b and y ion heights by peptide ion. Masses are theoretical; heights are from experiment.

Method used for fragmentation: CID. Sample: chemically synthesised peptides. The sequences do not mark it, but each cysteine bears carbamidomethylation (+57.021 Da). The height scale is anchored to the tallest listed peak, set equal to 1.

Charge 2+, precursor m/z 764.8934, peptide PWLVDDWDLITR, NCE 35
(1431.727,0.04)(y11+) (1354.668,0.03)(b11+) (1253.620,0.07)(b10+) (1245.647,0.87)(y10+) (1140.536,0.07)(b9+) (1132.563,0.88)(y9+) (1033.495,1.00)(y8+) (1027.452,0.18)(b8+)
(918.468,0.44)(y7+) (912.425,0.07)(b7+) (803.441,0.36)(y6+) (726.346,0.26)(b6+) (716.367,0.21)(y11++) (623.327,0.04)(y10++) (617.362,0.17)(y5+) (611.319,0.29)(b5+)
(566.785,0.02)(y9++) (517.251,0.01)(y8++) (502.335,0.28)(y4+) (496.292,0.23)(b4+) (459.738,0.02)(y7++) (402.224,0.02)(y6++) (397.223,0.54)(b3+) (389.251,0.09)(y3+)
(284.139,0.58)(b2+) (276.167,0.09)(y2+)

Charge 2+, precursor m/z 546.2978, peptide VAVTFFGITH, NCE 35
(992.520,0.07)(y9+) (936.519,0.02)(b9+) (921.483,0.68)(y8+) (835.471,0.05)(b8+) (822.414,1.00)(y7+) (722.387,0.31)(b7+) (721.367,0.64)(y6+) (665.366,0.20)(b6+)
(574.298,0.76)(y5+) (518.297,0.35)(b5+) (496.764,0.03)(y9++) (461.245,0.52)(y8++) (427.230,0.39)(y4+) (411.711,0.02)(y7++) (371.229,0.20)(b4+) (370.208,0.10)(y3+)
(270.181,0.18)(b3+) (257.124,0.07)(y2+) (171.113,0.15)(b2+)

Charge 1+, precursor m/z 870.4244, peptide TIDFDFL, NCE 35
(739.330,1.00)(b6+) (656.293,0.17)(y5+) (592.261,0.58)(b5+) (541.266,0.06)(y4+) (477.234,0.14)(b4+) (394.197,0.03)(y3+) (330.166,0.12)(b3+) (279.170,0.03)(y2+)

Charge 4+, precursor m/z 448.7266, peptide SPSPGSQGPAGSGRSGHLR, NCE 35
(698.310,0.15)(b8+) (641.289,0.08)(b7+) (576.305,0.37)(y12++) (569.315,0.01)(y5+) (547.794,0.70)(y11++) (539.929,0.01)(b18+++) (536.605,0.14)(y17+++) (513.230,0.04)(b6+)
(507.594,0.16)(y16+++) (502.234,0.07)(b17+++) (499.268,0.31)(y10++) (463.749,0.46)(y9++) (435.239,0.16)(y8++) (427.225,0.09)(y13+++) (426.198,0.09)(b5+) (425.262,0.06)(y3+)
(391.723,0.05)(y7++) (384.539,0.50)(y12+++) (369.177,0.02)(b4+) (365.532,1.00)(y11+++) (333.181,0.01)(y10+++) (309.502,0.02)(y9+++) (272.124,0.04)(b3+) (185.092,0.07)(b2+)

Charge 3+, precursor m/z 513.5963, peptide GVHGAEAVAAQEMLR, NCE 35
(863.437,0.12)(b10+) (818.419,0.34)(y7+) (792.400,0.38)(b9+) (747.382,0.53)(y6+) (741.380,0.01)(y14++) (721.363,0.68)(b8+) (691.846,0.02)(y13++) (682.835,0.43)(b14++)
(676.345,0.86)(y5+) (626.293,0.57)(b13++) (623.316,0.07)(y12++) (622.294,0.23)(b7+) (594.806,0.07)(y11++) (560.773,0.80)(b12++) (559.287,0.02)(y10++) (551.257,0.06)(b6+)
(548.286,0.73)(y4+) (496.251,0.43)(b11++) (494.766,0.08)(y9++) (459.247,0.66)(y8++) (432.222,0.83)(b10++) (422.215,0.01)(b5+) (419.243,0.50)(y3+) (409.713,0.63)(y7++)
(396.704,1.00)(b9++) (374.195,0.40)(y6++) (361.185,0.38)(b8++) (338.676,0.22)(y5++) (311.651,0.03)(b7++) (288.203,0.24)(y2+) (274.647,0.01)(y4++) (175.119,0.20)(y1+)
(157.097,0.01)(b2+)

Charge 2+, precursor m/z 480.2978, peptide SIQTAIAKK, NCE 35
(813.483,0.03)(b8+) (759.472,1.00)(y7+) (685.388,0.05)(b7+) (631.414,0.66)(y6+) (614.351,0.08)(b6+) (530.366,0.25)(y5+) (501.267,0.05)(b5+) (459.329,0.19)(y4+)
(436.782,0.11)(y8++) (430.230,0.13)(b4+) (380.240,0.52)(y7++) (346.245,0.16)(y3+) (329.182,0.09)(b3+) (275.208,0.06)(y2+) (230.168,0.03)(y4++) (201.123,0.30)(b2+)
(147.113,0.06)(y1+)

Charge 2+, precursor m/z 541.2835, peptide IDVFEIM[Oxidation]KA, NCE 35
(992.512,0.01)(b8+) (968.476,0.14)(y8+) (864.417,0.28)(b7+) (853.449,0.83)(y7+) (754.380,1.00)(y6+) (717.382,0.19)(b6+) (607.312,0.42)(y5+) (604.298,0.36)(b5+)
(496.760,0.35)(b8++) (484.742,0.04)(y8++) (478.269,0.34)(y4+) (475.255,0.21)(b4+) (427.228,0.30)(y7++) (365.185,0.25)(y3+) (328.187,0.35)(b3+) (229.118,0.41)(b2+)
(218.150,0.18)(y2+)

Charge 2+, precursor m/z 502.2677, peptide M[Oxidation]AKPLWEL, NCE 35
(872.433,0.20)(b7+) (785.456,0.02)(y6+) (743.391,0.27)(b6+) (657.361,0.05)(y5+) (557.312,0.07)(b5+) (447.224,0.04)(y3+) (444.228,0.01)(b4+) (436.720,1.00)(b7++)
(428.750,0.02)(y7++) (372.199,0.05)(b6++) (347.175,0.02)(b3+) (261.145,0.05)(y2+) (219.080,0.02)(b2+)

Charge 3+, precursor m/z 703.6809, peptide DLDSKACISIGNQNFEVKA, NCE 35
(1206.611,0.02)(y11+) (1160.562,0.02)(b11+) (1119.579,0.02)(y10+) (1103.540,0.06)(b10+) (1010.494,0.06)(b18++) (1006.495,0.15)(y9+) (997.504,0.02)(y18++) (990.456,0.08)(b9+)
(949.474,0.08)(y8+) (946.446,1.00)(b17++) (940.962,0.14)(y17++) (903.424,0.10)(b8+) (896.912,0.20)(b16++) (883.449,0.07)(y16++) (839.933,0.03)(y15++) (835.431,0.08)(y7+)
(832.391,0.19)(b15++) (790.340,0.06)(b7+) (775.885,0.05)(y14++) (758.857,0.05)(b14++) (740.367,0.02)(y13++) (707.372,0.02)(y6+) (660.351,0.12)(y12++) (637.806,0.13)(b12++)
(630.309,0.06)(b6+) (603.809,0.08)(y11++) (593.329,0.09)(y5+) (580.784,0.09)(b11++) (560.293,0.09)(y10++) (559.272,0.06)(b5+) (552.274,0.05)(b10++) (503.751,0.05)(y9++)
(495.732,0.03)(b9++) (475.241,0.07)(y8++) (452.216,0.02)(b8++) (446.261,0.06)(y4+) (431.177,0.03)(b4+) (395.674,0.02)(b7++) (354.190,0.02)(y6++) (344.145,0.02)(b3+)
(317.218,0.05)(y3+) (280.140,0.01)(b5++) (229.118,0.02)(b2+) (218.150,0.09)(y2+)

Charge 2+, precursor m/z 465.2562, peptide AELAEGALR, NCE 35
(755.393,0.07)(b8+) (729.425,1.00)(y7+) (642.309,0.08)(b7+) (616.341,0.74)(y6+) (571.272,0.03)(b6+) (545.304,0.58)(y5+) (514.251,0.32)(b5+) (429.738,0.03)(y8++)
(416.262,0.57)(y4+) (385.208,0.30)(b4+) (365.216,0.36)(y7++) (359.240,0.06)(y3+) (314.171,0.36)(b3+) (288.203,0.10)(y2+) (201.087,0.51)(b2+) (175.119,0.04)(y1+)

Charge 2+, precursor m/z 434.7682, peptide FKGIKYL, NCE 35
(737.434,0.07)(b6+) (721.461,0.03)(y6+) (593.366,1.00)(y5+) (574.371,0.12)(b5+) (536.344,0.03)(y4+) (446.276,0.05)(b4+) (423.260,0.10)(y3+) (369.221,0.21)(b6++)
(361.234,0.17)(y6++) (333.192,0.05)(b3+) (295.165,0.13)(y2+) (276.171,0.33)(b2+) (132.102,0.02)(y1+)